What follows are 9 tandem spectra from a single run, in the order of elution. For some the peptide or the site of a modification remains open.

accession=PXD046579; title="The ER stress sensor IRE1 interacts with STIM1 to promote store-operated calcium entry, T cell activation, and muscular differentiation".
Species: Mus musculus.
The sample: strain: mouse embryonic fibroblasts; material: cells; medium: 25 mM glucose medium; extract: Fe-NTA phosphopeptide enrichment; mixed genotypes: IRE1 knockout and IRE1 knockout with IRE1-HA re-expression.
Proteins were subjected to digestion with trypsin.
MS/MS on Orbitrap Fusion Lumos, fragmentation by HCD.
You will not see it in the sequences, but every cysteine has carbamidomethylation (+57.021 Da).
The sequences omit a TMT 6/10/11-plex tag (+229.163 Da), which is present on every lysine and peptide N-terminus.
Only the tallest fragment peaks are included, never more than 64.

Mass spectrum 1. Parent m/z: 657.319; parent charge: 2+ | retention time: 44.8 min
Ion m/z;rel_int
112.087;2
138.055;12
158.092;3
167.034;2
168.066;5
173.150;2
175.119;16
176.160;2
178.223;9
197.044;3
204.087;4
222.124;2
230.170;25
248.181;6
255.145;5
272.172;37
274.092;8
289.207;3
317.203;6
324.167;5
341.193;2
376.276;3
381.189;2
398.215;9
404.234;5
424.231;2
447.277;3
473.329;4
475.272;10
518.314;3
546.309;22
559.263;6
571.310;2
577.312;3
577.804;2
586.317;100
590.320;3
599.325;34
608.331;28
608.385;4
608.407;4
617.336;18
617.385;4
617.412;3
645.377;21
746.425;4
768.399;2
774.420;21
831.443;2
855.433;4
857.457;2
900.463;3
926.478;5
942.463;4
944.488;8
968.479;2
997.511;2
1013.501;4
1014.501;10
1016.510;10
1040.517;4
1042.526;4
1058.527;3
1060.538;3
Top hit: SSAAVETS[Phospho]PR
How sure: secure, 98%
Alternative assignments: n/a
Modifications: phosphorylation on S8
Elemental formula: C48[13C]4H90N14[15N]O22P
Calculated monoisotopic mass: 1312.6227 Da
Explained intensity: 42%
Protein match: Pleckstrin homology domain-containing family G member 3 (Plekhg3, Q4VAC9)
Species: Mus musculus
Measured neutral mass: 1312.623 Da
Order not fixed by the main ion series: T7-S8
Assignments: 175.119 = y1; 272.172 = y2; 317.203 = b1; 404.234 = b2; 475.272 = b3; 546.309 = b4; 645.377 = b5; 774.420 = b6; 158.092 = y1-NH3; 255.145 = y2-NH3; 341.193 = y3-H3PO4; 857.457 = b7-H2O; 944.488 = b8-H3PO4; 289.207 = a1; 447.277 = a3; 518.314 = a4; 617.385 = a5; 746.425 = a6; 608.331 = parent-H3PO4^2; 112.087 = imm R-NH3; 230.170 = tag ion

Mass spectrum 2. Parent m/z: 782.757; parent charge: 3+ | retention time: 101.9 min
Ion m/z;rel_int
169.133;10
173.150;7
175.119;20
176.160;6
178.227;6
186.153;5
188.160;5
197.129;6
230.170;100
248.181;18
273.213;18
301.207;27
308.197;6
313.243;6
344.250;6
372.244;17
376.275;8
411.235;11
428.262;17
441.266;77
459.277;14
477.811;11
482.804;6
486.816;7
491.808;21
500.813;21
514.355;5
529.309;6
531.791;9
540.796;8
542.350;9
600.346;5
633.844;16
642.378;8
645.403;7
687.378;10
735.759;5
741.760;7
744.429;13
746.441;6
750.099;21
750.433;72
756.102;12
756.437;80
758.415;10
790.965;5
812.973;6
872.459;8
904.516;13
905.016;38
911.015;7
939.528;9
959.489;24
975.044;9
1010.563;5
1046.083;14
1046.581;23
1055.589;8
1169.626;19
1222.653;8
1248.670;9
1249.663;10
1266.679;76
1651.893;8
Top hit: AAS[Phospho]PSKPPISNASATPVGR
How sure: probable, 85%
Alternative assignments: AASPS[Phospho]KPPISNASATPVGR (outside chance, 15%)
Modifications: phosphorylation on S3
Elemental formula: C93[13C]8H171N26[15N]2O33P
Calculated monoisotopic mass: 2345.2510 Da
Explained intensity: 57%
Protein match: Anillin (Anln, Q8K298)
Species: Mus musculus
Measured neutral mass: 2345.249 Da
Order not fixed by the main ion series: P4-K6, P8-I9, P16-G18
Assignments (best match): 175.119 = y1; 428.262 = y4; 529.309 = y5; 600.346 = y6; 687.378 = y7; 758.415 = y8; 872.459 = y9; 959.489 = y10; 1169.626 = y12; 1266.679 = y13; 633.844 = y13^2; 904.516 = y16^2; 301.207 = b1; 372.244 = b2; 540.796 = b6^2; 411.235 = y4-NH3; 1248.670 = y13-H2O; 1249.663 = y13-NH3; 441.266 = b3-H3PO4; 491.808 = b6-H3PO4^2; 531.791 = b6-H2O^2; 645.403 = b9-H3PO4^2; 911.015 = b15-H3PO4^2; 273.213 = a1; 344.250 = a2; 750.099 = parent-H3PO4^3; 169.133 = internal PV-CO; 197.129 = internal PV; 308.197 = internal PPI; 542.350 = internal PSK; 230.170 = tag ion

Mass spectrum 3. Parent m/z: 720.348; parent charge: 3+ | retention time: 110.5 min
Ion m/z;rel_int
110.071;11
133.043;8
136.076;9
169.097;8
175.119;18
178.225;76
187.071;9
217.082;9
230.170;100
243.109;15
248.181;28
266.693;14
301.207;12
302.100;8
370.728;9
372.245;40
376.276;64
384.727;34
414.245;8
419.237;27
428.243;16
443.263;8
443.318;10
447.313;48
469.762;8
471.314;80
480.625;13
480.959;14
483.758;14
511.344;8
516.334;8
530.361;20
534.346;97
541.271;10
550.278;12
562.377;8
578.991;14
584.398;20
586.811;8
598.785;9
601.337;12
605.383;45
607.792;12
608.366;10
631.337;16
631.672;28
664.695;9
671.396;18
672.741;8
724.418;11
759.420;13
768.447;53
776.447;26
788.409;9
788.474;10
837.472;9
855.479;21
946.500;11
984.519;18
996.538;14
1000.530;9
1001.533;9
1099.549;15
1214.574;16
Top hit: AAVLS[Phospho]DSEDDAGNASAK
How sure: secure, 98%
Alternative assignments: n/a
Modifications: phosphorylation on S5
Elemental formula: C80[13C]8H146N21[15N]2O37P
Calculated monoisotopic mass: 2158.0197 Da
Explained intensity: 54%
Protein match: Protein IWS1 homolog (Iws1, Q8C1D8)
Species: Mus musculus
Measured neutral mass: 2158.022 Da
Order not fixed by the main ion series: S5-A11, G12-N13
Assignments: 376.276 = y1; 447.313 = y2; 534.346 = y3; 605.383 = y4; 776.447 = y6; 301.207 = b1; 372.245 = b2; 471.314 = b3; 584.398 = b4; 516.334 = y3-H2O; 759.420 = y6-NH3; 768.447 = b6-H3PO4; 855.479 = b7-H3PO4; 984.519 = b8-H3PO4; 1099.549 = b9-H3PO4; 1214.574 = b10-H3PO4; 443.318 = a3; 187.071 = internal DA; 217.082 = internal SE; 243.109 = internal AGN; 302.100 = internal DDA; 230.170 = tag ion

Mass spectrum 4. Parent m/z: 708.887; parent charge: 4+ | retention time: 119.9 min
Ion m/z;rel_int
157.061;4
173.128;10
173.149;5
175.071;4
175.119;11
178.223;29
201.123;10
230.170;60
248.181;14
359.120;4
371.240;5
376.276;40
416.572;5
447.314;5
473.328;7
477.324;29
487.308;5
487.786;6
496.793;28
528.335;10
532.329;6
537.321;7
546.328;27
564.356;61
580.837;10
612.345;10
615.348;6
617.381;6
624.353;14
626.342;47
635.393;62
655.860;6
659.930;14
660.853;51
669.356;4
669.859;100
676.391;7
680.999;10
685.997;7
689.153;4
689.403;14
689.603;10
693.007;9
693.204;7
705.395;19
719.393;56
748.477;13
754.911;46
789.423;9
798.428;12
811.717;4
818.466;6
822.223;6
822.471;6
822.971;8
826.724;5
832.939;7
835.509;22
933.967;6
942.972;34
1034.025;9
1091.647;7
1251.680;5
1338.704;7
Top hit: KGSSSSVCSVASSSDISLASTK
How sure: secure, 99%
Alternative assignments: n/a
Modifications: only the fixed ones
Elemental formula: C109[13C]12H209N28[15N]3O43S
Calculated monoisotopic mass: 2831.5155 Da
Explained intensity: 73%
Protein match: E3 ubiquitin-protein ligase HECTD1 (Hectd1, Q69ZR2)
Species: Mus musculus
Measured neutral mass: 2831.519 Da
Order not fixed by the main ion series: K1-S6, S13-D15
Assignments: 376.276 = y1; 477.324 = y2; 564.356 = y3; 635.393 = y4; 748.477 = y5; 835.509 = y6; 496.793 = b6^2; 1091.647 = b7; 546.328 = b7^2; 1251.680 = b8; 626.342 = b8^2; 1338.704 = b9; 669.859 = b9^2; 719.393 = b10^2; 754.911 = b11^2; 798.428 = b12^2; 942.972 = b15^2; 617.381 = y4-H2O; 487.786 = b6-H2O^2; 537.321 = b7-H2O^2; 660.853 = b9-H2O^2; 789.423 = b12-H2O^2; 832.939 = b13-H2O^2; 933.967 = b15-H2O^2; 1034.025 = b17-H2O^2; 157.061 = internal SS-H2O; 173.128 = internal IS-CO; 175.071 = internal SS; 201.123 = internal IS; 230.170 = tag ion

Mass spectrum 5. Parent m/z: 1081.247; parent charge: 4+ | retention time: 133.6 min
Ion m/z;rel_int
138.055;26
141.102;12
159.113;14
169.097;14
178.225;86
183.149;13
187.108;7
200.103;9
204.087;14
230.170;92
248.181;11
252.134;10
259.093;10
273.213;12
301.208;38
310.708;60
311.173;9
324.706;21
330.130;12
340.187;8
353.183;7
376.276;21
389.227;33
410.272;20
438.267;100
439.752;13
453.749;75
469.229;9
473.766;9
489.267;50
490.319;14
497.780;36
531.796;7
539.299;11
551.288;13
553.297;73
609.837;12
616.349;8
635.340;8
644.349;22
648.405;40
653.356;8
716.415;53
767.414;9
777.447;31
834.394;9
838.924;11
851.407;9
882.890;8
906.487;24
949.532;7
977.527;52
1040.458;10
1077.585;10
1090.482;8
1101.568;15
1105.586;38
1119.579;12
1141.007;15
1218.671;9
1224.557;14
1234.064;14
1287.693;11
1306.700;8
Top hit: AHPIEEAQLSVEENPATTCTDELENDCRS[Phospho]PENK
How sure: secure, 98%
Alternative assignments: n/a
Modifications: phosphorylation on S29
Elemental formula: C169[13C]8H284N47[15N]2O70PS2
Calculated monoisotopic mass: 4320.9558 Da
Explained intensity: 71%
Measured neutral mass: 4320.959 Da
Order not fixed by the main ion series: P3-I4, V11-E12, E13-S29, P30-E31
Assignments: 376.276 = y1; 490.319 = y2; 716.415 = y4; 301.208 = b1; 438.267 = b2; 648.405 = b4; 324.706 = b4^2; 777.447 = b5; 389.227 = b5^2; 906.487 = b6; 453.749 = b6^2; 977.527 = b7; 489.267 = b7^2; 1105.586 = b8; 553.297 = b8^2; 1218.671 = b9; 609.837 = b9^2; 653.356 = b10^2; 767.414 = b12^2; 1101.568 = y7-H3PO4; 551.288 = y7-H3PO4^2; 851.407 = y12-H3PO4^2; 1224.557 = y19-H3PO4^2; 1287.693 = b10-H2O; 644.349 = b10-H2O^2; 273.213 = a1; 410.272 = a2; 949.532 = a7; 1077.585 = a8; 141.102 = internal PA-CO; 159.113 = internal SV-CO; 169.097 = internal PA; 187.108 = internal SV; 200.103 = internal AQ; 259.093 = internal EE; 330.130 = internal EEA; 340.187 = internal PIE; 469.229 = internal PIEE; 230.170 = tag ion

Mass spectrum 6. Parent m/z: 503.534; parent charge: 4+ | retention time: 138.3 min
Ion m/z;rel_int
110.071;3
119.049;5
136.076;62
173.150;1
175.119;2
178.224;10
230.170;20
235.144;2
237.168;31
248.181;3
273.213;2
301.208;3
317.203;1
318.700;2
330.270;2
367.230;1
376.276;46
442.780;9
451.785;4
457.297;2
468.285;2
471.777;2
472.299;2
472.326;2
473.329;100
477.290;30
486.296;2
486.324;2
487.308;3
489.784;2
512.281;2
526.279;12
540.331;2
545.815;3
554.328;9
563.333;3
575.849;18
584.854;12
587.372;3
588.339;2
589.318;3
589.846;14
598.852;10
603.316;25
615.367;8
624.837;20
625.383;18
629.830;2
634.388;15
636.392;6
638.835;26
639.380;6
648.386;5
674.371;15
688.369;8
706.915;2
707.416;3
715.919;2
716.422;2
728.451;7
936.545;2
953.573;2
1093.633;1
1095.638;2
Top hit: ASNLLRS[Phospho]PGAVYPK
How sure: secure, 99%
Alternative assignments: n/a
Modifications: phosphorylation on S7
Elemental formula: C82[13C]8H150N21[15N]2O26P
Calculated monoisotopic mass: 2010.1069 Da
Explained intensity: 69%
Protein match: CD2-associated protein (Cd2ap, Q9JLQ0)
Species: Mus musculus
Measured neutral mass: 2010.107 Da
Order not fixed by the main ion series: S2-L4, P8-G9
Assignments: 376.276 = y1; 473.329 = y2; 237.168 = y2^2; 636.392 = y3; 318.700 = y3^2; 301.208 = b1; 615.367 = b4; 728.451 = b5; 442.780 = b6^2; 526.279 = b7^2; 603.316 = b9^2; 638.835 = b10^2; 688.369 = b11^2; 953.573 = b7-H3PO4; 477.290 = b7-H3PO4^2; 554.328 = b9-H3PO4^2; 589.846 = b10-H3PO4^2; 629.830 = b10-H2O^2; 639.380 = b11-H3PO4^2; 273.213 = a1; 587.372 = a4; 136.076 = imm Y; 230.170 = tag ion

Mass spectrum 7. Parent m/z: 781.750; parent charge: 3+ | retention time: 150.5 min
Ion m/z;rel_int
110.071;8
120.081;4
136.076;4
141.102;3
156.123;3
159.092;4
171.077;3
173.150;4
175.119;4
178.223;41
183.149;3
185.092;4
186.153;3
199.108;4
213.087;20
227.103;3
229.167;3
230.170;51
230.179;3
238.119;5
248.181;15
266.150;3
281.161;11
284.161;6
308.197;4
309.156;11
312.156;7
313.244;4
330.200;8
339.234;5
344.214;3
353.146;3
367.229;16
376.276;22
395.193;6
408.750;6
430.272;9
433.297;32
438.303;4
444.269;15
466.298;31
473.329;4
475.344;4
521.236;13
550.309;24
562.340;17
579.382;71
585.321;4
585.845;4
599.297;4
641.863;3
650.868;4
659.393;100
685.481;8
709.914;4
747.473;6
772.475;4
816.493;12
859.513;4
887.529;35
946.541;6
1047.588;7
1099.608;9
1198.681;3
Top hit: HVLPAS[Phospho]APDVTSSLPEGK
How sure: secure, 99%
Alternative assignments: n/a
Modifications: phosphorylation on S6
Elemental formula: C95[13C]8H170N23[15N]2O34P
Calculated monoisotopic mass: 2342.2289 Da
Explained intensity: 72%
Measured neutral mass: 2342.228 Da
Order not fixed by the main ion series: P4-A5, S6-D9
Assignments: 376.276 = y1; 433.297 = y2; 562.340 = y3; 659.393 = y4; 330.200 = y4^2; 772.475 = y5; 859.513 = y6; 946.541 = y7; 1047.588 = y8; 367.229 = b1; 466.298 = b2; 579.382 = b3; 747.473 = b5; 599.297 = b9^2; 816.493 = b6-H3PO4; 408.750 = b6-H3PO4^2; 887.529 = b7-H3PO4; 444.269 = b7-H3PO4^2; 1099.608 = b9-H3PO4; 550.309 = b9-H3PO4^2; 1198.681 = b10-H3PO4; 339.234 = a1; 438.303 = a2; 185.092 = internal PD-CO; 199.108 = internal PE-CO; 213.087 = internal PD; 227.103 = internal PE; 312.156 = internal PDV; 110.071 = imm H; 230.170 = tag ion

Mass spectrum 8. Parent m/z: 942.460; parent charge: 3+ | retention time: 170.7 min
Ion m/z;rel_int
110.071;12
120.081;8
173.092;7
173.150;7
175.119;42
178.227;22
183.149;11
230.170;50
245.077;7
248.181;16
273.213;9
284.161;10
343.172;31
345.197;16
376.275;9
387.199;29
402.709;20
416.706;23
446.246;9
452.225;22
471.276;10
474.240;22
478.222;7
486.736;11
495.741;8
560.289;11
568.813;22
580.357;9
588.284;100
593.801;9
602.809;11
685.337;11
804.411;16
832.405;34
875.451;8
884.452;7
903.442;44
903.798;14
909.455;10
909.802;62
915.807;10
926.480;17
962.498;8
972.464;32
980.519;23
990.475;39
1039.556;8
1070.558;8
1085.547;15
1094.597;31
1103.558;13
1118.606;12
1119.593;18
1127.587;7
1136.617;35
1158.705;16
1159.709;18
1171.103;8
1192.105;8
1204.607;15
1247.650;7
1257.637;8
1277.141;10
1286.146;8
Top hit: DENPFASLTATSQPIATAARS[Phospho]PDR
How sure: secure, 98%
Alternative assignments: n/a
Modifications: phosphorylation on S21
Elemental formula: C114[13C]4H191N33[15N]O44P
Calculated monoisotopic mass: 2824.3596 Da
Explained intensity: 63%
Measured neutral mass: 2824.358 Da
Order not fixed by the main ion series: A10-S21, P22-D23
Assignments: 175.119 = y1; 387.199 = y3; 345.197 = b1; 474.240 = b2; 588.284 = b3; 685.337 = b4; 832.405 = b5; 903.442 = b6; 990.475 = b7; 1103.558 = b8; 1204.607 = b9; 926.480 = y9-H3PO4; 1039.556 = y10-H3PO4; 1136.617 = y11-H3PO4; 568.813 = y11-H3PO4^2; 909.455 = y17-H2O^2; 1070.558 = y21-H3PO4^2; 1192.105 = y23-H3PO4^2; 972.464 = b7-H2O; 1085.547 = b8-H2O; 1257.637 = b10-H2O; 1127.587 = b20-H2O^2; 1171.103 = b21-H3PO4^2; 1277.141 = b23-H3PO4^2; 446.246 = a2; 560.289 = a3; 804.411 = a5; 875.451 = a6; 909.802 = parent-H3PO4^3; 173.092 = internal TA; 120.081 = imm F; 230.170 = tag ion

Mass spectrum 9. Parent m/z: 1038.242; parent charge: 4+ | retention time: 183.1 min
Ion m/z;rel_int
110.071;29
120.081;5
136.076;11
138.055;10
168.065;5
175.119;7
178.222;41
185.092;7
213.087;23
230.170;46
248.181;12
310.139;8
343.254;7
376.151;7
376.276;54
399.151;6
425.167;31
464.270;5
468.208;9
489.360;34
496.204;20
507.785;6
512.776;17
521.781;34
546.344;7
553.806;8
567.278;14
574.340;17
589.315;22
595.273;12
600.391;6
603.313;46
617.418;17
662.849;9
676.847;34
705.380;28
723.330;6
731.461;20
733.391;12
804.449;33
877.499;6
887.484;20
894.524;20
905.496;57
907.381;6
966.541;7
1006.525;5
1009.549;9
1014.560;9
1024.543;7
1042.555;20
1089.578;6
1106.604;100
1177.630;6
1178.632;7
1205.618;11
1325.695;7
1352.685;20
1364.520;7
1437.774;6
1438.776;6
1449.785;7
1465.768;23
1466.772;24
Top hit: GTSVMVTHYFLPPDDAVQS[Phospho]DDDSGTVPDYNQLK
How sure: uncertain, 40%
Alternative assignments: GTSVMVTHYFLPPDDAVQSDDDS[Phospho]GTVPDYNQLK (outside chance, 35%); GTSVMVTHYFLPPDDAVQSDDDSGT[Phospho]VPDYNQLK (outside chance, 15%)
Protein match: Host cell factor 1 (Hcfc1, Q61191)
Species: Mus musculus
Measured neutral mass: 4148.939 Da
Assignments (best match): 376.276 = y1; 489.360 = y2; 617.418 = y3; 731.461 = y4; 894.524 = y5; 1009.549 = y6; 1106.604 = y7; 553.806 = y7^2; 574.340 = b4; 705.380 = b5; 804.449 = b6; 905.496 = b7; 1042.555 = b8; 521.781 = b8^2; 1205.618 = b9; 603.313 = b9^2; 1352.685 = b10; 676.847 = b10^2; 1465.768 = b11; 733.391 = b11^2; 600.391 = y3-NH3; 877.499 = y5-NH3; 1089.578 = y7-NH3; 887.484 = b7-H2O; 1024.543 = b8-H2O; 512.776 = b8-H2O^2; 546.344 = a4; 1014.560 = a8; 1177.630 = a9; 1437.774 = a11; 185.092 = internal PD-CO; 213.087 = internal PD; 310.139 = internal PPD; 376.151 = internal PDY; 399.151 = internal PDDA; 425.167 = internal PPDD; 496.204 = internal PPDDA; 595.273 = internal PPDDAV; 110.071 = imm H; 120.081 = imm F; 136.076 = imm Y; 230.170 = tag ion; 1178.632 = a9 isotope; 1438.776 = a11 isotope; 1466.772 = b11 isotope